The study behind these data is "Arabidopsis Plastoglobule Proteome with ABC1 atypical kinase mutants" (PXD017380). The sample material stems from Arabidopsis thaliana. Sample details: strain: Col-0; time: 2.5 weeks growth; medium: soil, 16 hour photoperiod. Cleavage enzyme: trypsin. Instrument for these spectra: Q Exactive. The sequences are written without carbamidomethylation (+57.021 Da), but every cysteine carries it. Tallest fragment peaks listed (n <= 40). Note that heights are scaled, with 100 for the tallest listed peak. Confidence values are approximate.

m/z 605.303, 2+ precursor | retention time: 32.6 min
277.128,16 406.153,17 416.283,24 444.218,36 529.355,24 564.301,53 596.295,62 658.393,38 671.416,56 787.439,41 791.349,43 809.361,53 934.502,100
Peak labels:
934.502  y7
596.295  p-H2O^2
787.439  y6
658.393  y5
529.355  y4
Peptide matches: {"QM[+15.9949]FEEILQR": "99%"}
Mods: oxidation on M2 | Formula: C52H84N14O17S | Monoisotopic mass: 1208.5860 Da | Bonds covered: 4 of 8 | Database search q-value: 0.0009 | Residues the ladder does not order: Q1-M2, I6-R9